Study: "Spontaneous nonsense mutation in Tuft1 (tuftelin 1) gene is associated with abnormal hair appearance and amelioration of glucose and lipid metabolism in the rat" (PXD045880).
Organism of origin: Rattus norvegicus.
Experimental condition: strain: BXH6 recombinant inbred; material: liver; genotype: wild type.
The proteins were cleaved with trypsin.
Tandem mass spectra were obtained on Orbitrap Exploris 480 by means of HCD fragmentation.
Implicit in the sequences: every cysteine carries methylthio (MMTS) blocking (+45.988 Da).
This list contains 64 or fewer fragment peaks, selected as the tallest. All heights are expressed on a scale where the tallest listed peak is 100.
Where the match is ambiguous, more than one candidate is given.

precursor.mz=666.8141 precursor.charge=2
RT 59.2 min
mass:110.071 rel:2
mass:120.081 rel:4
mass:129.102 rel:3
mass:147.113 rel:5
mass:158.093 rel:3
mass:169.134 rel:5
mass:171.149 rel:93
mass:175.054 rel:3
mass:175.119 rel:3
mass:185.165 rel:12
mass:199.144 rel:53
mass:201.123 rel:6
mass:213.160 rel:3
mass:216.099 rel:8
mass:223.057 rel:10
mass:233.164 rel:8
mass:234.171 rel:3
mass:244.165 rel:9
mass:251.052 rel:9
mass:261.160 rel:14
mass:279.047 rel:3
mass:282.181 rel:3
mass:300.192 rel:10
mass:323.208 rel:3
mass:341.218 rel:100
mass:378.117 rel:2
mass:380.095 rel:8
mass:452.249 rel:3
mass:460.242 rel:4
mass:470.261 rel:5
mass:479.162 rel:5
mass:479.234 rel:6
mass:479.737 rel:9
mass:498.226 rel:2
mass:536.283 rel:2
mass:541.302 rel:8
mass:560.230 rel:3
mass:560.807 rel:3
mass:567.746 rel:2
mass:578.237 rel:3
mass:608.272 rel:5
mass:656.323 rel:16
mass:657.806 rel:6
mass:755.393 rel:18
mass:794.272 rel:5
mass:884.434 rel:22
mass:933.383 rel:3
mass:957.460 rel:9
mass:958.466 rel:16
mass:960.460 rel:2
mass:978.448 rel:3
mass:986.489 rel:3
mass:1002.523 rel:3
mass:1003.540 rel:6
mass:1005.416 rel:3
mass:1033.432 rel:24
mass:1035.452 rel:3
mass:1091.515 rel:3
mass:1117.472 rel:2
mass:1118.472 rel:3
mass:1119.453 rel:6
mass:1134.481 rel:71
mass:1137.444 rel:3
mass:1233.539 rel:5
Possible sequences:
  VVTCEVDAEPPK, probability 99%
Modifications: only the fixed ones
Monoisotopic mass: 1331.6101 Da
Error: +2.6 ppm
Observed mass: 1331.614 Da
Ions assigned:
129.102 → y(1)-H2O
147.113 → y(1)
171.149 → a(2)
199.144 → b(2)
201.123 → internal-VT
223.057 → internal-TC-CO
244.165 → y(2)
251.052 → internal-TC
279.047 → internal-CE
282.181 → b(3)-H2O
300.192 → b(3)
323.208 → y(3)-H2O
341.218 → y(3)
378.117 → internal-CEV
380.095 → internal-TCE
452.249 → y(4)-H2O
470.261 → y(4)
479.162 → internal-VTCE
541.302 → y(5)
567.746 → y(10)^2+
578.237 → b(5)
608.272 → y(11)-H2O^2+
656.323 → y(6)
657.806 → parent-H2O^2+
755.393 → y(7)
884.434 → y(8)
1033.432 → y(9)
1134.481 → y(10)
1233.539 → y(11)